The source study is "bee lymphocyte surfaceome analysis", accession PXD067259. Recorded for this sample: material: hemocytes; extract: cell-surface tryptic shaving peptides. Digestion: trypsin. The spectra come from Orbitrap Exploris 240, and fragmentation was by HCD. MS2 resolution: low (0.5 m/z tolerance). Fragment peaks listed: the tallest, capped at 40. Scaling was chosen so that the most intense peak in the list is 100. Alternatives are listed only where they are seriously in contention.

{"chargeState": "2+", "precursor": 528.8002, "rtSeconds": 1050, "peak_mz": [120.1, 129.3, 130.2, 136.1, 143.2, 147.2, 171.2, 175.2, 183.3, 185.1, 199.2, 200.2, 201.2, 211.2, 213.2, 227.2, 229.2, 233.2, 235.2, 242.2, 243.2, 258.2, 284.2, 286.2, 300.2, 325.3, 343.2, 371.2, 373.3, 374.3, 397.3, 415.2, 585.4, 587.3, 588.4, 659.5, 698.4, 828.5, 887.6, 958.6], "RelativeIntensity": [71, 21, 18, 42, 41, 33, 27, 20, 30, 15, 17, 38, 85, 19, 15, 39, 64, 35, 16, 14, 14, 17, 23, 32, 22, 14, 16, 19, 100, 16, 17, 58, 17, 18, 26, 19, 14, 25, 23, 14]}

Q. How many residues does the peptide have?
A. Its length is 9 residues.

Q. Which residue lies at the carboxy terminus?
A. Residue: lysine (K).

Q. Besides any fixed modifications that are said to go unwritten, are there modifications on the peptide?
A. No.

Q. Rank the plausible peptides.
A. VELQTLPEK (0.99)

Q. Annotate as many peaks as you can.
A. y1 at 147.2 | y3 at 373.3 | y5 at 587.3 | y7 at 828.5 | y7++ at 415.2 | b2 at 229.2 | y1-H2O at 129.3 | y2-H2O at 258.2 | y6-NH3 at 698.4 | b2-H2O at 211.2 | a2 at 201.2 | y3 13C at 374.3

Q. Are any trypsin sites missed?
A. No missed sites.

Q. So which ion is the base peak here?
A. At m/z 373.3: y3, corresponding to the last 3 residues (PEK), charge 1+.

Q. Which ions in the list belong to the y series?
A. y1, y3, y5 and y7.

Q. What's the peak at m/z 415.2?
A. Identity of m/z 415.2: y7++ - the last 7 residues (LQTLPEK), charge 2+.